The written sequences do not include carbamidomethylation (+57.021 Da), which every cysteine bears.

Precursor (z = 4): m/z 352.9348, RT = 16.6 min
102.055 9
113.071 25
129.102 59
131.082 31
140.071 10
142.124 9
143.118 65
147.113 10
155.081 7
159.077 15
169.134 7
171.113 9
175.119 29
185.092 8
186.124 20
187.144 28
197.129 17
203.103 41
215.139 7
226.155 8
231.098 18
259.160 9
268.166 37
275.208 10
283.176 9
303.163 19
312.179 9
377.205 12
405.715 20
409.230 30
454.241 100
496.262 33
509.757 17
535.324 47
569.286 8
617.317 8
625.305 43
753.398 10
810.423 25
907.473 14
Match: GTLTEPGKESPHR
Probability: 0.99
Other contenders: -
Modified residues: none | Intensity explained: 66% | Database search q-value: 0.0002 | From protein: Glutamine--tRNA ligase (glnS, Q188C8) | Position in protein: 133-145 | Taxon: Clostridioides difficile | Residues the ladder does not order: G1-T2, T4-E5
Peak assignments: 102.055 -> imm E | 131.082 -> a2 | 155.081 -> int. PG | 159.077 -> b2 | 175.119 -> y1 | 185.092 -> int. SP | 186.124 -> int. GK | 187.144 -> int. TL-CO | 197.129 -> int. TL-H2O | 203.103 -> int. TE-CO | 215.139 -> int. TL | 231.098 -> int. TE | 283.176 -> int. PGK | 303.163 -> y8 3+ | 312.179 -> y2 | 377.205 -> y6 2+ | 405.715 -> y7 2+ | 409.230 -> y3 | 454.241 -> y8 2+ | 496.262 -> y4 | 509.757 -> y9-H2O 2+ | 569.286 -> y10 2+ | 617.317 -> y11-NH3 2+ | 625.305 -> y5 | 753.398 -> y6 | 810.423 -> y7 | 907.473 -> y8

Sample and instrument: The biological source of the sample is Clostridioides difficile 630. Experimental condition: strain: 630; material: spores; extract: total spore proteins, urea 8 M. Proteins were proteolysed with trypsin. Setup: Q Exactive HF, HCD.